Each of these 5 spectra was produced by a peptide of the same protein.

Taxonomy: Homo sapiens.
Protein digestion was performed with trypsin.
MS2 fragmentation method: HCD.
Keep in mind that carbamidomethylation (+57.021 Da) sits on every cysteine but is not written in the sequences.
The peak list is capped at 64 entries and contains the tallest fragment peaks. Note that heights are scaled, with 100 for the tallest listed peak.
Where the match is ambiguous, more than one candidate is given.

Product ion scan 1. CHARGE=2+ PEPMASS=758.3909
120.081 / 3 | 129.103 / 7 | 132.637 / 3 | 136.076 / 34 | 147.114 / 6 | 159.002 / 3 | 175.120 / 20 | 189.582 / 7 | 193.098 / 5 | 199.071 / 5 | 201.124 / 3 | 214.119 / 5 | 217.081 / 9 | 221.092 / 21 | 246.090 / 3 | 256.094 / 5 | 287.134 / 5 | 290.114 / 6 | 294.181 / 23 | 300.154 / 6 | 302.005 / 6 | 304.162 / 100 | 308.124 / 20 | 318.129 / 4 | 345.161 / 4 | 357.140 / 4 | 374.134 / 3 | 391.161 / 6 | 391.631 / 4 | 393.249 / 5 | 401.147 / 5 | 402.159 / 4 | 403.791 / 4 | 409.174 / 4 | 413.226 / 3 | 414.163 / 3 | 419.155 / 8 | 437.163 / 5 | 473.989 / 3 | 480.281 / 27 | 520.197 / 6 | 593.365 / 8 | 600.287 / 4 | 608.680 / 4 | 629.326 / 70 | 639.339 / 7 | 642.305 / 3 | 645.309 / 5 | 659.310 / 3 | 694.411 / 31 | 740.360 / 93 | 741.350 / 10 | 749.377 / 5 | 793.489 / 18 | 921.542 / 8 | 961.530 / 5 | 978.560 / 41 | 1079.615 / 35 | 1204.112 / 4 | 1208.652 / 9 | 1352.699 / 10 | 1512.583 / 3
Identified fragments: 978.560 [y9]; 1079.615 [y10]; 136.076 [immonium Y]; 694.411 [y6]; 480.281 [y4]; 294.181 [y2]; 221.092 [b2]; 308.124 [b3]; 793.489 [y7]; 1352.699 [y13]; 217.081 [int SE]; 1208.652 [y11]; 419.155 [b4-H2O]; 593.365 [y5]; 921.542 [y8]; 639.339 [y12-H2O²⁺]; 129.103 [y1-H2O]; 147.114 [y1]; 290.114 [b3-H2O]; 961.530 [y9-NH3]; 199.071 [int SE-H2O]; 193.098 [a2]; 287.134 [int TGQ]; 749.377 [prec-H2O²⁺]; 393.249 [y3]; 437.163 [b4]; 409.174 [a4]; 318.129 [int SET]; 201.124 [int VT]; 120.081 [immonium F]
Assignment: YGSETGQVTISVFK (confident, 99%)

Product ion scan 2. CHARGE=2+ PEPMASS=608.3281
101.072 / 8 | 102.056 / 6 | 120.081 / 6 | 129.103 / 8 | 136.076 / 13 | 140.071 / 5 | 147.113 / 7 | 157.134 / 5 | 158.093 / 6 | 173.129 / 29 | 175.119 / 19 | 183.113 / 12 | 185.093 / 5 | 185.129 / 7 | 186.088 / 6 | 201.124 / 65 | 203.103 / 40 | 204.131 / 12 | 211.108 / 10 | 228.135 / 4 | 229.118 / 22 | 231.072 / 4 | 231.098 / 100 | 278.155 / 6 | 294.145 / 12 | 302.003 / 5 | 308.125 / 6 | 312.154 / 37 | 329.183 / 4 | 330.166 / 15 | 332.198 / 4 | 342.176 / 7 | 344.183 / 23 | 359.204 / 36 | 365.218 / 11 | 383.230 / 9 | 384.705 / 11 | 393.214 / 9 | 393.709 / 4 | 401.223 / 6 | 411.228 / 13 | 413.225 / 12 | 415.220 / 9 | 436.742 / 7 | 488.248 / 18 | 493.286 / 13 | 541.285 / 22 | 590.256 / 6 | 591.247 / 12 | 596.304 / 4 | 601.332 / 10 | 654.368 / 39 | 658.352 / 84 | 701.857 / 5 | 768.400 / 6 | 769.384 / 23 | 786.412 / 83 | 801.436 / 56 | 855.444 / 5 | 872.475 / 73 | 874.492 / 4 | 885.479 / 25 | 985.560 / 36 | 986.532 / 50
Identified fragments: 231.098 [b2]; 786.412 [b7-NH3]; 872.475 [y7]; 801.436 [y6]; 203.103 [a2]; 654.368 [y5]; 985.560 [y8]; 344.183 [b3]; 541.285 [y4]; 175.119 [y1]; 493.286 [y8²⁺]; 413.225 [y3]; 415.220 [b4]; 101.072 [immonium Q]; 436.742 [y7²⁺]; 185.129 [int IA]; 401.223 [y6²⁺]; 120.081 [immonium F]; 102.056 [immonium E]; 158.093 [y1-NH3]; 157.134 [int IA-CO]; 855.444 [y7-NH3]; 332.198 [int IAF]
Assignment: TEIAFLQTHR (confident, 99%)
Probably mixed in: EVTVQGLEPSR [z=2] - 229.118 [b2]; 330.166 [b3]; 359.204 [y3]; 488.248 [y4]; 601.332 [y5]; 658.352 [y6]; 885.479 [y8]; 986.532 [y9]

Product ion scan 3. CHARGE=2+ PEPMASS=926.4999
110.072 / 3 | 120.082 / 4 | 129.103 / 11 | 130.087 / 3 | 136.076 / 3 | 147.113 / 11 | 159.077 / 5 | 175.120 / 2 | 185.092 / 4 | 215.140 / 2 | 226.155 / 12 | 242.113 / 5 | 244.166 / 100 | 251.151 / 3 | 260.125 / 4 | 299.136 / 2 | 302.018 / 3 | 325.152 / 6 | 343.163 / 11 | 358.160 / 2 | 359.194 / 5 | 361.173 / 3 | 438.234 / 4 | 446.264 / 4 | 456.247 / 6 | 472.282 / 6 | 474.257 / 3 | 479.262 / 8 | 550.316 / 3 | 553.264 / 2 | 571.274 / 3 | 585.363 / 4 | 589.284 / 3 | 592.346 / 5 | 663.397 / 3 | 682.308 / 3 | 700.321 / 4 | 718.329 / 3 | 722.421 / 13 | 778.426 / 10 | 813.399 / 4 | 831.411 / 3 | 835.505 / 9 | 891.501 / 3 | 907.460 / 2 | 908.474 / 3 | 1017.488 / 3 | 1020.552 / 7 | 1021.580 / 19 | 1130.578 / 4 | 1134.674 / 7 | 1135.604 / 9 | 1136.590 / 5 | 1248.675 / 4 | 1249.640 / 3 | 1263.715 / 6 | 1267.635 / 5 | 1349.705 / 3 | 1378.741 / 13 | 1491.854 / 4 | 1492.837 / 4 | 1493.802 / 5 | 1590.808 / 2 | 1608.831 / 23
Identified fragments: 244.166 [y2]; 1608.831 [b14]; 1021.580 [y8]; 1378.741 [y11]; 722.421 [y6]; 226.155 [y2-H2O]; 147.113 [y1]; 343.163 [b4-H2O]; 129.103 [y1-H2O]; 835.505 [y7]; 479.262 [int HILD]; 1134.674 [y9]; 456.247 [b5-H2O]; 1263.715 [y10]; 472.282 [y4]; 359.194 [y3]; 1493.802 [b13]; 242.113 [b3-H2O]; 1267.635 [b11]; 159.077 [b2]; 585.363 [y5]; 260.125 [b3]; 700.321 [b7-H2O]; 446.264 [a5]; 813.399 [b8-H2O]; 1130.578 [b10]; 831.411 [b8]; 718.329 [b7]; 130.087 [y1-NH3]; 589.284 [b6]; 110.072 [immonium H]; 1017.488 [b9]; 361.173 [b4]; 550.316 [int IWLH]; 571.274 [b6-H2O]; 474.257 [b5]; 251.151 [int LH]; 215.140 [int TL]; 1590.808 [b14-H2O]; 358.160 [int LDE]
Assignment: TGTTLDEIWLHILDPK (confident, 99%)

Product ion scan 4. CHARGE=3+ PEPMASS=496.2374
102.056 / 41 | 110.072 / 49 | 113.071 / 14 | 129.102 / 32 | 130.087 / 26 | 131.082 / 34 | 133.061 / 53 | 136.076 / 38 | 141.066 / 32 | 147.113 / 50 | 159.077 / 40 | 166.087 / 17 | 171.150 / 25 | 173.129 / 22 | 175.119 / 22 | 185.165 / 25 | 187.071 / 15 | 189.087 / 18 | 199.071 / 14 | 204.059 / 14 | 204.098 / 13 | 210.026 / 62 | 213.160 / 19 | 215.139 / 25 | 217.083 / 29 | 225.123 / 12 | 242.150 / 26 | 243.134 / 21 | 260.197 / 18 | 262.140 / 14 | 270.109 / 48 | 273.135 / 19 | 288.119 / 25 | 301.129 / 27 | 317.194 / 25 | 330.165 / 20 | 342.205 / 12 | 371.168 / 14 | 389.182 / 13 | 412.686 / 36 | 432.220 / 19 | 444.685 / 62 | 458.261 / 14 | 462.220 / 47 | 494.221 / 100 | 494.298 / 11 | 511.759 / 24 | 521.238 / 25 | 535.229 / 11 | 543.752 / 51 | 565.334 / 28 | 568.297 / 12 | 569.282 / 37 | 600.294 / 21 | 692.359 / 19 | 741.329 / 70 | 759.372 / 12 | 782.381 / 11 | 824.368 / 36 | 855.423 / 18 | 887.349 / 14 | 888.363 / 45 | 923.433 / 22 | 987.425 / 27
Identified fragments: 494.221 [y9²⁺]; 741.329 [y7]; 444.685 [y8²⁺]; 543.752 [y10²⁺]; 110.072 [immonium H]; 270.109 [b3-H2O]; 462.220 [y9-CH4SO²⁺]; 888.363 [y8]; 102.056 [immonium E]; 159.077 [b2]; 569.282 [y5]; 824.368 [y8-CH4SO]; 412.686 [y8-CH4SO²⁺]; 131.082 [a2]; 141.066 [b2-H2O]; 217.083 [int SE]; 987.425 [y9]; 215.139 [int EL-CO]; 185.165 [int LV-CO]; 317.194 [y3]; 288.119 [b3]; 923.433 [y9-CH4SO]; 175.119 [y1]; 243.134 [int EL]; 600.294 [y11²⁺]; 330.165 [int SEL]; 432.220 [y4]; 213.160 [int LV]; 189.087 [int SE-CO]; 187.071 [int DA]; 199.071 [int SE-H2O]; 371.168 [y7²⁺]; 225.123 [int EL-H2O]; 568.297 [y11-CH4SO²⁺]; 342.205 [int ELV]
Assignment: ASELVVM(ox)GDHDAAR (confident, 99%)

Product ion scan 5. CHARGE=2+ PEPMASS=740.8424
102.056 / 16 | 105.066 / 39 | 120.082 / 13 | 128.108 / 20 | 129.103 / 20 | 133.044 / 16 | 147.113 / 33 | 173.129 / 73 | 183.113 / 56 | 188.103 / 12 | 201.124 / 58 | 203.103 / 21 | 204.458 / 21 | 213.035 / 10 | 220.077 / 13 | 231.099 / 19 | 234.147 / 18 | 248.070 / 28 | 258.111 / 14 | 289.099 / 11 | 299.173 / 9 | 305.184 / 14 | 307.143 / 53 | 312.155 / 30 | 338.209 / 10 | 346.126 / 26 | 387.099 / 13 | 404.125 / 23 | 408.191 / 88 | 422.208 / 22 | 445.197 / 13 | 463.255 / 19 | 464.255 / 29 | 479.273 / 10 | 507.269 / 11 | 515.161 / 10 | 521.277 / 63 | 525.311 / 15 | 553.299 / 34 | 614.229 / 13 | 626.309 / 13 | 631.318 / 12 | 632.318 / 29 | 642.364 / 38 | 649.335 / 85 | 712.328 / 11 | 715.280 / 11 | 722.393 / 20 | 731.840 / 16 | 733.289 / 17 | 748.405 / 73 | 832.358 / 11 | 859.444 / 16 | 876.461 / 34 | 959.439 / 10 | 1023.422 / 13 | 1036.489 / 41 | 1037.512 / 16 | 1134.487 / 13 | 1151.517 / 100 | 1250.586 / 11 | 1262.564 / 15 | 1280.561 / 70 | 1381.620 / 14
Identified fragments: 1151.517 [y9]; 408.191 [y3]; 649.335 [y5]; 173.129 [a2]; 748.405 [y6]; 1280.561 [y10]; 521.277 [y4]; 201.124 [b2]; 183.113 [b2-H2O]; 307.143 [y2]; 1036.489 [y8]; 876.461 [y7]; 147.113 [y1]; 312.155 [b3-H2O]; 632.318 [y5-NH3]; 346.126 [int TED]; 404.125 [int DCQ]; 203.103 [int TE-CO]; 129.103 [y1-H2O]; 231.099 [int TE]; 733.289 [b6]; 133.044 [immonium C(cam)]; 859.444 [y7-NH3]; 731.840 [prec-H2O²⁺]; 102.056 [immonium E]; 1262.564 [y10-H2O]; 1381.620 [y11]; 445.197 [b4]; 1134.487 [y9-NH3]; 631.318 [y5-H2O]; 832.358 [b7]; 715.280 [b6-H2O]; 289.099 [int CQ]
Assignment: VTEDCQVQLTCK (confident, 99%)

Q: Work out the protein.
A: Myomesin-3 (MYOM3, Q5VTT5).

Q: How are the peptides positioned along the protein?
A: TEIAFLQTHR (111-120), ASELVVMGDHDAAR (461-474), VTEDCQVQLTCK (1130-1141), TGTTLDEIWLHILDPK (1269-1284), YGSETGQVTISVFK (1413-1426).

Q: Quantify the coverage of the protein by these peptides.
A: covered=66; length=1437 residues; coverage=5%